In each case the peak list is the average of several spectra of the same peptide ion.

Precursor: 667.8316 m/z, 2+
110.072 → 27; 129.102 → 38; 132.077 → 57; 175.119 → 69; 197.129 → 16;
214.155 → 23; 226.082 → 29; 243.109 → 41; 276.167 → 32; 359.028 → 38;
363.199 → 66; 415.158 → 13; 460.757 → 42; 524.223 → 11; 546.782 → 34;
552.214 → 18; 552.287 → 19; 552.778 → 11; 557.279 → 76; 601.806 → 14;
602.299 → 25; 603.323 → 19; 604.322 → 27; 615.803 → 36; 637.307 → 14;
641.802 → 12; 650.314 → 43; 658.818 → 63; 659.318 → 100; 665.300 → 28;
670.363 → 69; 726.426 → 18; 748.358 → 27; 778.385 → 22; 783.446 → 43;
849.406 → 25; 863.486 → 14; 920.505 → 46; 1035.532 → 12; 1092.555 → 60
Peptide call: NQGDHLLH[Carbamidomethyl]STR 99%
Modifications: carbamidomethylation on H8
Formula: C54H87N21O19
Theoretical neutral mass: 1333.6487 Da
Share of listed intensity explained: 65%
Bond coverage: 9 of 10
Protein's organism: Escherichia coli
Stretches of unproven order: N1-Q2
Peak assignments:
y(1) 175.119
y(2) 276.167
y(3) 363.199
y(4) 557.279
y(5) 670.363
y(6) 783.446
y(7) 920.505
y(7) 2+ 460.757
y(8) 1035.532
y(9) 1092.555
y(9) 2+ 546.782
b(2) 243.109
b(4) 415.158
b(5) 552.214
b(6) 665.300
b(7) 778.385
y(10)-H2O 2+ 601.806
y(10)-NH3 2+ 602.299
b(2)-NH3 226.082
a(5) 524.223
a(6) 637.307
p-NH3 2+ 659.318
immonium H 110.072

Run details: The sample was prepared from Escherichia coli. The spectra were recorded with HCD fragmentation.